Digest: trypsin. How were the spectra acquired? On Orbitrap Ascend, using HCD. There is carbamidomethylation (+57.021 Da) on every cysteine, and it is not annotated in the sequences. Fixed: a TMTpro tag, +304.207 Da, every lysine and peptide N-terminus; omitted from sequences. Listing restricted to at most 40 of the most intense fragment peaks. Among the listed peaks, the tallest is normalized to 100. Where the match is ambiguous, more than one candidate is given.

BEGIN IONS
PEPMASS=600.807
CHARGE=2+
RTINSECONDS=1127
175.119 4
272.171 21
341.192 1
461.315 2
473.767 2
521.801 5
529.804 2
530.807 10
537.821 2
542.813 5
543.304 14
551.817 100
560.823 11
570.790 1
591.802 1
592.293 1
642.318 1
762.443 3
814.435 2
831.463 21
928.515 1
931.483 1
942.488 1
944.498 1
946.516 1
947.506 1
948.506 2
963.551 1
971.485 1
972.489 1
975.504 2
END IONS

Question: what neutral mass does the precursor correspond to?
Using (m/z − 1.00728) × 2, the mass is 1199.599 Da.

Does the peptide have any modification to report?
Yes, record phosphorylation on S5.

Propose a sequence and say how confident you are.
RATES(+79.97)PR
Confidence: near certain
Alternatives: none

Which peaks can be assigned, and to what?
mz,ion
175.119,y_1
272.171,y_2
461.315,b_1
762.443,b_4
341.192,y_3-H3PO4
642.318,y_6-H3PO4
831.463,b_5-H3PO4
928.515,b_6-H3PO4
551.817,p-H3PO4++
591.802,p-H2O++
592.293,p-NH3++

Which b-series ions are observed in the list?
b1 and b4.

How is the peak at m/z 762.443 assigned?
m/z 762.443 is identified as b_4, representing the first 4 residues (RATE), charge 1+.

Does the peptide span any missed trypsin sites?
missed=1; after R1.